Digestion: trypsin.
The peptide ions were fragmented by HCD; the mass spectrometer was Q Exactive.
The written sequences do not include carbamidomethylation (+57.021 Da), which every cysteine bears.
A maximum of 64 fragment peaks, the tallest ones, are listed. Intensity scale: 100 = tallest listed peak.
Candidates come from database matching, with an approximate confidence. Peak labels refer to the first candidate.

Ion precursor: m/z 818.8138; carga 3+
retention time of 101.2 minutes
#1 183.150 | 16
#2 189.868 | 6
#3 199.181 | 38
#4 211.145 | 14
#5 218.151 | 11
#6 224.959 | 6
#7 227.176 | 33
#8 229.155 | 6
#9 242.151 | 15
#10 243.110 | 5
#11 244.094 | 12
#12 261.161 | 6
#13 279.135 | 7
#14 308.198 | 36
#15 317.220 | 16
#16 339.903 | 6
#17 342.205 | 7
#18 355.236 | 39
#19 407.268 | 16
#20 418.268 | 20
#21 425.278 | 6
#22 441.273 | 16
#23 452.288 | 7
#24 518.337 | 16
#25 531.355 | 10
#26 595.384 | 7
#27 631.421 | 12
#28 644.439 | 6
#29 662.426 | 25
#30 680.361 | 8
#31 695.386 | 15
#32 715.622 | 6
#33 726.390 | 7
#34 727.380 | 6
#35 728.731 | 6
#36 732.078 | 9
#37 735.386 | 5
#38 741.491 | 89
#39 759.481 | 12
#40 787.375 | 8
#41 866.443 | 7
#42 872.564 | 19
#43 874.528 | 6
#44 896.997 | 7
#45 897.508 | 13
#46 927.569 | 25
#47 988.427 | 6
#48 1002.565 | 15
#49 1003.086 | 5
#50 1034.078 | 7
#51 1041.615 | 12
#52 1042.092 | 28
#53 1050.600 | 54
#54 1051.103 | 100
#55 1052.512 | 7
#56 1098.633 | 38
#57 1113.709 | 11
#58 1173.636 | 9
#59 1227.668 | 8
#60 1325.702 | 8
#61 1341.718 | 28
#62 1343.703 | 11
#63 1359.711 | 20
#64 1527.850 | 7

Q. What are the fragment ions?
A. [(218.151, "y2 +AK"), (317.220, "y3 +V"), (418.268, "y4 +T"), (531.355, "y5 +L"), (644.439, "y6 +L"), (741.491, "y7 +P"), (927.569, "y8 +W"), (1041.615, "y9 +N"), (1098.633, "y10 +G"), (1227.668, "y11 +E"), (1341.718, "y12 +N"), (735.386, "y13++ +Q"), (896.997, "y16++ +PIL"), (1050.600, "y19++ +PPL"), (227.176, "b2 +LL"), (355.236, "b3 +Q"), (452.288, "b4 +P"), (662.426, "b6 +PL"), (759.481, "b7 +P"), (872.564, "b8 +I"), (1113.709, "b10 +LQ"), (1527.850, "b14"), (726.390, "y13-H2O++"), (1042.092, "y19-NH3++"), (199.181, "a2"), (183.150, "int. PL-CO"), (211.145, "int. PL"), (242.151, "int. LQ"), (243.110, "int. QN"), (244.094, "int. NE"), (308.198, "int. PPL"), (425.278, "int. PLLT"), (518.337, "int. PPLPI"), (595.384, "int. PLLTVA"), (631.421, "int. PPLPIL"), (1051.103, "y19++ M+1")]

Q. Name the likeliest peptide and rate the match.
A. LLQPPLPILQNEGNWPLLTVAK
Probability: 0.99

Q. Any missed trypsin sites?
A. None present.

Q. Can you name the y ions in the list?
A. y2, y3, y4, y5, y6, y7, y8, y9, y10, y11, y12, y13, y16 and y19.